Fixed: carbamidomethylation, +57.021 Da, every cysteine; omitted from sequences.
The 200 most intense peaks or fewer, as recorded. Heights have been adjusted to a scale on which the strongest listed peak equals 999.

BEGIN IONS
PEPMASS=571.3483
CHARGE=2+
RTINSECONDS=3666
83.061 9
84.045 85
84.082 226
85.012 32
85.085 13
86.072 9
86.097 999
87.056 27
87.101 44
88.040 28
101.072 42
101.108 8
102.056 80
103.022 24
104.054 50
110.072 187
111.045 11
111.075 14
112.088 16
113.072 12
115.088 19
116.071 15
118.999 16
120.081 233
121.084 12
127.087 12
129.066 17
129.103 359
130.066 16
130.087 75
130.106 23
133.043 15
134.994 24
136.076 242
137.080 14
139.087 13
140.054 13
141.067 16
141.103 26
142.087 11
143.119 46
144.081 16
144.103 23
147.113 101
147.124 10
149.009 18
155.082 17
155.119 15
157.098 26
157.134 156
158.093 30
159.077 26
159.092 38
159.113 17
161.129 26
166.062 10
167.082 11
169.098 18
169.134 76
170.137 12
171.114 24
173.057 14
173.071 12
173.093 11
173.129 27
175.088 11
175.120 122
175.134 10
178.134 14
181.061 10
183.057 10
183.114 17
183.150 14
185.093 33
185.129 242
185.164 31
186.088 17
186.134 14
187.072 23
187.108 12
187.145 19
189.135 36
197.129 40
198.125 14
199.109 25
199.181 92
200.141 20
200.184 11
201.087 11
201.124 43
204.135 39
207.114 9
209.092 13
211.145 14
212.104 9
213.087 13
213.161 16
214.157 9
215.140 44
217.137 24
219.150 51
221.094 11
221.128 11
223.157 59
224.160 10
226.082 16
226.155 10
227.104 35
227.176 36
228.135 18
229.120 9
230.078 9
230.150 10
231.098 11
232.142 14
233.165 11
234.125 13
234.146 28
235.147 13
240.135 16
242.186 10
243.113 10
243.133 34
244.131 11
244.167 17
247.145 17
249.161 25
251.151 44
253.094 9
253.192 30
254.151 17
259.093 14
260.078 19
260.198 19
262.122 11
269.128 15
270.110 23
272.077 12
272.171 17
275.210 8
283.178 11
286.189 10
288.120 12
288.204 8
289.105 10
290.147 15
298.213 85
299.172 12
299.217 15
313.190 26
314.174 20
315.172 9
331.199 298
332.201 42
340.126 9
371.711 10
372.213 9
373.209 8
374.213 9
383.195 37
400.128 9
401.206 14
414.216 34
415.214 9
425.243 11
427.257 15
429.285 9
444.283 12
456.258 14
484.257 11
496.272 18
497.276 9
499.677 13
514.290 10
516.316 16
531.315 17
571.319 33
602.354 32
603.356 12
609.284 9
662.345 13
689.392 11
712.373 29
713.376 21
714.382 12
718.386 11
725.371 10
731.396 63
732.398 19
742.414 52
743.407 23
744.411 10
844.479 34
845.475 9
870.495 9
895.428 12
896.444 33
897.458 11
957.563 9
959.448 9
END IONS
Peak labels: y(1) +K (147.113), y(2) +S (234.146), y(3) +P (331.199), y(4) +I (444.283), y(5) +S (531.315), y(6) +A (602.354), y(7) +E (731.396), y(8) +I (844.479), y(9) +L (957.563), b(2) +IA (185.129), b(3) +L (298.213), y(1)-H2O (129.103), y(1)-NH3 (130.087), y(3)-H2O (313.190), y(3)-NH3 (314.174), y(4)-NH3 (427.257), y(5)-NH3 (514.290), a(2) (157.134), int(EAS-H2O) (270.110), int(EAS) (288.120), int(IEAS) (401.206), immonium E-H2O (84.045), immonium K-NH3 (84.082), immonium L/I (86.097), immonium K (101.108), immonium E (102.056), immonium K-NH3 13C (85.085), immonium L/I 13C (87.101), y(1)-H2O 13C (130.106), b(2) 13C (186.134), b(3) 13C (299.217), y(3) 13C (332.201), y(6) 13C (603.356), y(7) 13C (732.398), y(8) 13C (845.475)
What it could be:
#1 IALIEASIPSK, probability 99%
Elemental formula: C52H92N12O16 | Theoretical neutral mass: 1140.6754 Da | Share of listed intensity explained: 46% | Bonds covered: 9 of 10 | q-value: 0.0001 | Species: Kuenenia stuttgartiensis

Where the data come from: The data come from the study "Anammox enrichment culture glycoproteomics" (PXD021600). Organisms in this study: Candidatus Kuenenia stuttgartensis and Candidatus Brocadia sapporoensis. Proteins were cut into peptides with trypsin. MS/MS on Q Exactive, fragmentation by HCD.